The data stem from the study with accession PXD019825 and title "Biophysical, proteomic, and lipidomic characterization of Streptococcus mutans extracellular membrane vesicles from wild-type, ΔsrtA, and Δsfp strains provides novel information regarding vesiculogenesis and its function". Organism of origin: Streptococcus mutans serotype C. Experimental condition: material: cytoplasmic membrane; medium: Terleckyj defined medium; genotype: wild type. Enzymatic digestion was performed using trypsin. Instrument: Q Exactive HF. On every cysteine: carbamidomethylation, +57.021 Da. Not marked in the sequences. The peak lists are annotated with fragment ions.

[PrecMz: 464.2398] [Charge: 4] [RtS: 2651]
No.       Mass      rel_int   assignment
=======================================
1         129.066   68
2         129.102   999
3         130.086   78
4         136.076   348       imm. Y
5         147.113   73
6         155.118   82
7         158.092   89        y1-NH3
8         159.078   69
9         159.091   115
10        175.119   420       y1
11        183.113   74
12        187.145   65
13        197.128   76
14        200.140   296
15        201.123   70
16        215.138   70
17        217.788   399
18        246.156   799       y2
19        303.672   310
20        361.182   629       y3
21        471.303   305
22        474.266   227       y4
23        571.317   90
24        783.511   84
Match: KIEKYFNAEQELDAR (confidence 90%)
PTMs: none
Molecular formula: C82H128N22O27
Calculated mass: 1852.9319 Da
Precursor error: -1.0 ppm
Share of listed intensity explained: 43%
Species: Streptococcus mutans
Measured neutral mass: 1852.930 Da
Residues the ladder does not order: K1-E11